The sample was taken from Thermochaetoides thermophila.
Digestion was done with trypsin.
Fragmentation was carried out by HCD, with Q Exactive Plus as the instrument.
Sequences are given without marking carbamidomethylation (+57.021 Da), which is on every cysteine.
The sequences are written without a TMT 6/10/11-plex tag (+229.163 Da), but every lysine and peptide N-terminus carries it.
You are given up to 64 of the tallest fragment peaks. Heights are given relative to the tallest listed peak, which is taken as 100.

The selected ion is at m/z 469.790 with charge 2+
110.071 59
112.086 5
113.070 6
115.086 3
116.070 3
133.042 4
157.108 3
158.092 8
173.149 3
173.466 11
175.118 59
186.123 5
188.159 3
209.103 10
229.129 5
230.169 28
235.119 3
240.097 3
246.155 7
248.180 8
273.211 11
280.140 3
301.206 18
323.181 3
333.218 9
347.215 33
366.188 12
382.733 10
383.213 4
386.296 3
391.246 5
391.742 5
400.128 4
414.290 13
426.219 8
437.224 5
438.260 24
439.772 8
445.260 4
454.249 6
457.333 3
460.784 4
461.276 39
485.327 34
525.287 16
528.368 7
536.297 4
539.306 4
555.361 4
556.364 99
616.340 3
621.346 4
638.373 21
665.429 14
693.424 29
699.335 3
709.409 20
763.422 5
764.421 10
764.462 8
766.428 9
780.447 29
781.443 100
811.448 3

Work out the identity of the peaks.
y(1) +R 175.12; y(2) +A 246.16; y(3) +H 383.21; y(4) +A 454.25; y(5) +A 525.29; y(6) +L 638.37; b(1) +A 301.21; b(2) +L 414.29; b(3) +A 485.33; b(4) +A 556.36; b(5) +H 693.42; b(5) 2+ 347.22; b(6) +A 764.46; b(6) 2+ 382.73; y(1)-H2O 157.11; y(1)-NH3 158.09; y(2)-NH3 229.13; y(3)-NH3 366.19; y(4)-NH3 437.22; y(6)-NH3 621.35; a(1) 273.21; a(2) 386.30; a(3) 457.33; a(4) 528.37; a(5) 665.43; p-H2O 2+ 460.78; p-NH3 2+ 461.28; internal AH 209.10; internal AAH 280.14; H immonium 110.07; R-NH3 immonium 112.09; whole tag 230.17

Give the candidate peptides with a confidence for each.
ALAAHAR (confident)

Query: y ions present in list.
y1, y2, y3, y4, y5 and y6.

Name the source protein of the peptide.
Methyltransferase-like protein (CTHT_0004390, G0RZV9, Chaetomium thermophilum), residues 323 to 329.